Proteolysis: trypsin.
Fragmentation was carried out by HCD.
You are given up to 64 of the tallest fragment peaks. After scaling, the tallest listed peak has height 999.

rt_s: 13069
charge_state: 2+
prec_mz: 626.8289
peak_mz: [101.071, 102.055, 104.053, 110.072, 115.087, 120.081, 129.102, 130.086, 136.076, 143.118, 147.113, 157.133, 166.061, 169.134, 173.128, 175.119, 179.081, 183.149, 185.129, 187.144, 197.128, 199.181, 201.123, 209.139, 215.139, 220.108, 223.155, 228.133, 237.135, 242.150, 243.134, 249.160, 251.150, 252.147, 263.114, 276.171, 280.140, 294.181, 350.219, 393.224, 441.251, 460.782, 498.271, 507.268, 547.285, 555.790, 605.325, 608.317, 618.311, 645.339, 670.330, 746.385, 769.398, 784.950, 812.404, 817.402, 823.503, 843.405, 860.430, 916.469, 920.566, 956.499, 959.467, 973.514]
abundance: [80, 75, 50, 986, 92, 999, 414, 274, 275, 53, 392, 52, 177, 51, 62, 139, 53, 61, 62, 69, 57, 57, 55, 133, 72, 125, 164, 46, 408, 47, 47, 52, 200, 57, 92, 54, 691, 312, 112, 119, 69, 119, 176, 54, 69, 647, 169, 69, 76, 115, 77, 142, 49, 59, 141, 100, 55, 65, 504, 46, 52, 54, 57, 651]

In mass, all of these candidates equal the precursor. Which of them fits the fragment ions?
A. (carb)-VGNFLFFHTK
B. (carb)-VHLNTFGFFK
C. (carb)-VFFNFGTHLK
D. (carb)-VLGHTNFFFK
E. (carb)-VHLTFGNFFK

Select B ((carb)-VHLNTFGFFK). Matched b and y fragment ions: 2 for A, 15 for B, 2 for C, 6 for D and 10 for E.

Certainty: 99%
Peak identities:
ion	m/z
imm F	120.08
imm H	110.07
b2	280.14
y8	973.51
y9^2+	555.79
y7	860.43
y1-18	129.10
y1	147.11
y2	294.18
y1-17	130.09
int HL	251.15
y4	498.27
int HL-28	223.16
y6	746.39
b7	812.40
b3	393.22
y5	645.34
a1	115.09
precursor-17^2+	618.31
b5	608.32
y3	441.25
y7-17	843.41
a2	252.15
b8	959.47
b4	507.27
y2-18	276.17
int LN	228.13